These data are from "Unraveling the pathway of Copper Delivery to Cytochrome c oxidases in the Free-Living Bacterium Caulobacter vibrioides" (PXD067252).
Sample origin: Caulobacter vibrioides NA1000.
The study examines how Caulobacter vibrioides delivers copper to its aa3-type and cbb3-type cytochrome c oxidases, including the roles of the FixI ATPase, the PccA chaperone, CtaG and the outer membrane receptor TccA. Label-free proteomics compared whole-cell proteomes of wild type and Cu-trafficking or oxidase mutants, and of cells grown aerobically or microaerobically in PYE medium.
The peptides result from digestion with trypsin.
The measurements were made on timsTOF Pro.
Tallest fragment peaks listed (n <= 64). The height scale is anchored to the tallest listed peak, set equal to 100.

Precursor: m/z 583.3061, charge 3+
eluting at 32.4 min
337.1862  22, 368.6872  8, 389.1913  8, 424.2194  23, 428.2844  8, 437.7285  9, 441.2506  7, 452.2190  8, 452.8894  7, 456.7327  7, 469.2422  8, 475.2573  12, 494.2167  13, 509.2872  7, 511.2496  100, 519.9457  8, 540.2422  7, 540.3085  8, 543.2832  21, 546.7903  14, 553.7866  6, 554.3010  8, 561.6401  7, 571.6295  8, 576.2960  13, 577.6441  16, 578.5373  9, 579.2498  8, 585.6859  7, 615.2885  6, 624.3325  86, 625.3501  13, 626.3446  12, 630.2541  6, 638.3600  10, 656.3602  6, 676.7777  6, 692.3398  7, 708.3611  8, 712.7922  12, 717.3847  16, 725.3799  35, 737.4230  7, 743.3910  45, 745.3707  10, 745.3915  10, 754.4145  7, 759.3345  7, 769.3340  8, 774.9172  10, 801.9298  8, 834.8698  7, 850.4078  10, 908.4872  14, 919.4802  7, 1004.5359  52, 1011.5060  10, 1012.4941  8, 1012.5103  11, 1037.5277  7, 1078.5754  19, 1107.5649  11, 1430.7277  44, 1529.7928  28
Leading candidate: AEDKVLSPNGIISYNK (strong)
Modifications: none; Molecular formula: C77H126N20O26; Calculated mass: 1746.9152 Da; Explained intensity: 47%; Backbone bonds with an ion: 8 of 15; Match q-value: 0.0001; Protein: Zinc metalloprotease (CCNA_02914, A0A0H3CAA6); Protein's organism: Caulobacter vibrioides; Observed mass: 1746.896 Da; Residues whose order the peaks leave open: A1-V5, N9-G10, Y14-K16
Fragment ions: 424.2194 y3; 428.2844 int(KVLS); 469.2422 b9-17^2; 494.2167 y4-17; 511.2496 y4; 543.2832 b5; 546.7903 y10^2; 553.7866 b11-18^2; 577.6441 precursor-17^3; 624.3325 y5; 638.3600 b6-18; 656.3602 b6; 725.3799 b7-18; 737.4230 y6; 743.3910 b7; 908.4872 y8; 1011.5060 b10; 1012.5103 b10 13C; 1107.5649 b11-17